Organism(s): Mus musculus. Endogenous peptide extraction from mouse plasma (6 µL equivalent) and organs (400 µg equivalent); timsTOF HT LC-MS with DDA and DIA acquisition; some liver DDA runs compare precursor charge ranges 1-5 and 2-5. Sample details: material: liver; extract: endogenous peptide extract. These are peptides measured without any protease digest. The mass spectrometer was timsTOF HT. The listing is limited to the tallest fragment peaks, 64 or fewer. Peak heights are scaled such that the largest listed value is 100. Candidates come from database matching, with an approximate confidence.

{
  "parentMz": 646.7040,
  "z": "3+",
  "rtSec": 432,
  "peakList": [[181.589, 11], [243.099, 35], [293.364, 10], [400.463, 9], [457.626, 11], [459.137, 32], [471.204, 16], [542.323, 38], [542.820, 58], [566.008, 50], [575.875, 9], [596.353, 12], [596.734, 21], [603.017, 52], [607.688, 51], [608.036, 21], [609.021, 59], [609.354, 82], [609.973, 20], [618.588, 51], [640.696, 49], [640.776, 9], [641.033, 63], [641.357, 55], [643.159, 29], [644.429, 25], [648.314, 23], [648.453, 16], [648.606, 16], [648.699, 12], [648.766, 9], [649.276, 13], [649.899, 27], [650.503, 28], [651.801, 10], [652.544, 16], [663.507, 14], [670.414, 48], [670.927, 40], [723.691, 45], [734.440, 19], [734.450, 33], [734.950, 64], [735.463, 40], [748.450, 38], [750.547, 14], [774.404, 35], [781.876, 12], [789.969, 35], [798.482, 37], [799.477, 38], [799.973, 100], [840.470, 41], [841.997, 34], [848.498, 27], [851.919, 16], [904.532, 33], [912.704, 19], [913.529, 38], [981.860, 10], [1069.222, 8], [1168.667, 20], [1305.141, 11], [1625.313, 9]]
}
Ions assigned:
542.323,y8++
670.414,y10++ +KK
734.450,y11++ +Q
848.498,y13++ +VE
243.099,b2+ +[Acetyl]-AE
471.204,b4+ +VE
789.969,y12-H2O++
640.696,prec-H2O+++
641.033,prec-NH3+++
Top hit: [Acetyl]-AEVEQKKKRTFRKFT (probable)
Calculated mass: 1937.0847 Da
Precursor error: +2.8 ppm
Intensity explained: 18%
Protein's organism: Mus musculus
Precursor neutral mass: 1937.090 Da
Stretches of unproven order: A1-E2, V3-E4, K8-T15